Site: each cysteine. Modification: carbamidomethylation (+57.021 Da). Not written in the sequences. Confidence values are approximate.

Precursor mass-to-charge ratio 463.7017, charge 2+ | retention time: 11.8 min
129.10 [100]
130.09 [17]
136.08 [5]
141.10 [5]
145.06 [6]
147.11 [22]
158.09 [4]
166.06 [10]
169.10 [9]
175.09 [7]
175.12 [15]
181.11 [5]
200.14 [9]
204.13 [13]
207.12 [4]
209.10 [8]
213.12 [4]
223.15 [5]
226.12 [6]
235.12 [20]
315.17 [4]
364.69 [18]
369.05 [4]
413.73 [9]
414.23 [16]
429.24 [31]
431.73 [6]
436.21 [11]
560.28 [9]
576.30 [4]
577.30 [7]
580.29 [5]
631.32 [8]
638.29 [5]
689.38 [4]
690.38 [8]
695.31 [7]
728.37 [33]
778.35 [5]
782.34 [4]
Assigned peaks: 145.06 b2; 158.09 y1-NH3; 175.12 y1; 436.21 y4; 638.29 y5; 695.31 y6; 782.34 y7
ID: SGSGW[Oxidation]SSSR (prob. 40%); or another sequence or form (prob. 60%)

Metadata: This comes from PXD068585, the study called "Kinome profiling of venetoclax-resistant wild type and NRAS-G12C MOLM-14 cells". Organism: Homo sapiens. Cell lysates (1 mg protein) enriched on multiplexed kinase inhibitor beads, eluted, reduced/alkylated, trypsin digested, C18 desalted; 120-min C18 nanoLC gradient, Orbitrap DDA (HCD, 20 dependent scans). Experimental condition: strain: MOLM-14; material: cells; genotype: NRAS G12C; extract: multiplexed kinase inhibitor bead enrichment. The protein sample was treated with trypsin for digestion. Setup: Q Exactive HF, HCD.